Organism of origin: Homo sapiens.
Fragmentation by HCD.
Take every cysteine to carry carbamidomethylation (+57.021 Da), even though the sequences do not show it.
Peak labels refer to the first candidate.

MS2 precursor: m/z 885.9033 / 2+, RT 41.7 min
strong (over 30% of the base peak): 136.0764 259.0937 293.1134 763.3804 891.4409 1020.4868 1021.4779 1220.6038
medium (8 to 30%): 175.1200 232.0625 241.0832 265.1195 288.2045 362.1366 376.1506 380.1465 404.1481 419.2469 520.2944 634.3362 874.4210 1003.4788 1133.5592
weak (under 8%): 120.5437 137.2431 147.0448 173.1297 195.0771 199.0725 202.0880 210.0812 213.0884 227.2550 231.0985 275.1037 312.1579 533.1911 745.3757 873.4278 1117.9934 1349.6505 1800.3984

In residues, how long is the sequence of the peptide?
A total of 14 residues.

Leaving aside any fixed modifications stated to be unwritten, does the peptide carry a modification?
No modifications to list.

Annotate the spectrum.
136.0764 (imm Y); 175.1200 (y1); 231.0985 (a2); 241.0832 (b2-H2O); 259.0937 (b2); 265.1195 (EY-CO internal); 275.1037 (EY-H2O internal); 288.2045 (y2); 293.1134 (EY internal); 362.1366 (YES-H2O internal); 380.1465 (YES internal); 404.1481 (b3-H2O); 419.2469 (y3); 520.2944 (y4); 533.1911 (b4-H2O); 634.3362 (y5); 745.3757 (y6-H2O); 763.3804 (y6); 873.4278 (y7-H2O); 874.4210 (y7-NH3); 891.4409 (y7); 1020.4868 (y8); 1133.5592 (y9); 1220.6038 (y10); 1349.6505 (y11)

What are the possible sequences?
EEYESLEQENTMLR
Estimated probability: 0.99
Alternative assignments: none

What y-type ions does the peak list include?
y1, y2, y3, y4, y5, y6, y7, y8, y9, y10 and y11.